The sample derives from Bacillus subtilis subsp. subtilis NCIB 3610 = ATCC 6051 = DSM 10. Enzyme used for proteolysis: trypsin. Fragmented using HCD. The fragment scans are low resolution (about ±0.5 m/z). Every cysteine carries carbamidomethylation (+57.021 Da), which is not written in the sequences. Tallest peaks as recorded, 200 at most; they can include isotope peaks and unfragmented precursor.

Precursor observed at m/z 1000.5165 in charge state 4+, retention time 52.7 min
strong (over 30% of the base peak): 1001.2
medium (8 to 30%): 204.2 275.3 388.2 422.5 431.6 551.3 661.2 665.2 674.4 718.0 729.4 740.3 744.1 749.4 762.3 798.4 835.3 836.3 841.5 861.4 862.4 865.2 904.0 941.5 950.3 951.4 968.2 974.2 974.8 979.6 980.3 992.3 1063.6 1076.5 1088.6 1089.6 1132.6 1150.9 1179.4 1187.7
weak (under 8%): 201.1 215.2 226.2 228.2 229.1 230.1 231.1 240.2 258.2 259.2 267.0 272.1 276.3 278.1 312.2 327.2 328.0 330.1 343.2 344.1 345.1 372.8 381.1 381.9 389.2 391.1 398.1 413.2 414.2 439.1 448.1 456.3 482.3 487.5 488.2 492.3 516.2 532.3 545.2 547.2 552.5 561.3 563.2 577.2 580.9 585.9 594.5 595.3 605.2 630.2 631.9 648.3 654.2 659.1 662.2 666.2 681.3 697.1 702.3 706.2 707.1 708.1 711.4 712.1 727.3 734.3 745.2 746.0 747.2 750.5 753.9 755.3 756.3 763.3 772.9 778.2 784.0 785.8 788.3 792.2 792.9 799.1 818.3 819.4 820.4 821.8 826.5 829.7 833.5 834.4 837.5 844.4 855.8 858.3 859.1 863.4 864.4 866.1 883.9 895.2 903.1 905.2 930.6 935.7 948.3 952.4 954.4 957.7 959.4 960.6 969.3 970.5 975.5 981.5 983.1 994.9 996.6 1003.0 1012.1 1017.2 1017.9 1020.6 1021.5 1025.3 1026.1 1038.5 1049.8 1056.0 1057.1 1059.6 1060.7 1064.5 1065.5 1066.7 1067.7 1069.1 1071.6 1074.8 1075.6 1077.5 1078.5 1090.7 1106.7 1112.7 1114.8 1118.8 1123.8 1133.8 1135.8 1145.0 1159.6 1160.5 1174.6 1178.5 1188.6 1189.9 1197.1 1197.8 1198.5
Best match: RDLFETVLNVEKPKHELTIEEADNDLDGLNYLAGK
ID confidence: 0.99
Elemental formula: C176H280N46O60; Mass error: +2.4 ppm; Share of listed intensity explained: 27%; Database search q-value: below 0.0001; Protein's organism: Bacillus subtilis
Explained peaks: 204.2 -> y2+ +GK | 275.3 -> y3+ +A | 388.2 -> y4+ +L | 551.3 -> y5+ +Y | 665.2 -> y6+ +N | 835.3 -> y8+ +GL | 950.3 -> y9+ +D | 1063.6 -> y10+ +L | 1178.5 -> y11+ +D | 272.1 -> b2+ +RD | 532.3 -> b4+ +LF | 661.2 -> b5+ +E | 762.3 -> b6+ +T | 861.4 -> b7+ +V | 1088.6 -> b9+ +LN | 1187.7 -> b10+ +V | 904.0 -> b15++ | 1132.6 -> b19++ | 798.4 -> b20+++ +E | 941.5 -> b24+++ | 979.6 -> b25+++ +D | 662.2 -> b5+ iso1 | 666.2 -> y6+ iso1 | 763.3 -> b6+ iso1 | 862.4 -> b7+ iso1 | 951.4 -> y9+ iso1 | 1064.5 -> y10+ iso1 | 1089.6 -> b9+ iso1 | 1188.6 -> b10+ iso1